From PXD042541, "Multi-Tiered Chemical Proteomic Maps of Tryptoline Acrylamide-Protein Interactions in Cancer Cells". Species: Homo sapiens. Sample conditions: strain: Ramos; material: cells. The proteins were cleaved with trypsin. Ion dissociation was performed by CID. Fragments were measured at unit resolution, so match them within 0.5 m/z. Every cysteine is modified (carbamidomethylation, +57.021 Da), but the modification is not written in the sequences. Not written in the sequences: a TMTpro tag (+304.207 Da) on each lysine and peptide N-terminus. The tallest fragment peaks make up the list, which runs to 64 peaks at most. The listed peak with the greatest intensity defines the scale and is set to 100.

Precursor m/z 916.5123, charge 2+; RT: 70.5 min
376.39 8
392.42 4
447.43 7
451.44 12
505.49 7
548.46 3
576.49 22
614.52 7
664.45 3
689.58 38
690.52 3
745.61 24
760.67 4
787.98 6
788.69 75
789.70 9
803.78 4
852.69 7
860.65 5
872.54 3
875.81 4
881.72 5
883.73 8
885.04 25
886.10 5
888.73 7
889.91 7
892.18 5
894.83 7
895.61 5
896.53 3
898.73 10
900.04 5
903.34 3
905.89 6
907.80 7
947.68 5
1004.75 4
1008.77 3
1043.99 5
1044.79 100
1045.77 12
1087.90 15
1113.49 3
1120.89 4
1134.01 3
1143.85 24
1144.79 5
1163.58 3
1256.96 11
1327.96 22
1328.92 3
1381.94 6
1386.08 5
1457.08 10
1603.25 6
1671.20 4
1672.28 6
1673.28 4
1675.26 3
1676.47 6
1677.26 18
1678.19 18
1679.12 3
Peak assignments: 1044.79 -> y6 | 788.69 -> b5 | 689.58 -> b4 | 1143.85 -> y7 | 745.61 -> y3 | 576.49 -> b3 | 1087.90 -> b8 | 451.44 -> y1 | 1045.77 -> y6 iso1 | 1256.96 -> y8 | 1457.08 -> y10 | 789.70 -> b5 iso1 | 376.39 -> b1 | 614.52 -> y2 | 907.80 -> p-H2O²⁺ | 447.43 -> b2 | 1381.94 -> b10 | 1144.79 -> y7 iso1 | 860.65 -> y4 | 947.68 -> y5 | 760.67 -> a5 | 690.52 -> b4 iso1 | 548.46 -> a3
Suggested sequence: AAEIVPSDMYK [0.99]
Mods: only the fixed ones
Formula: C70[13C]14H136N14[15N]4O24S
Error: +2.9 ppm
Cleavages seen: 10 of 10
Protein match: DNA ligase 4 (LIG4, P49917)
Taxon: Homo sapiens
Observed mass: 1831.010 Da
Stretches of unproven order: none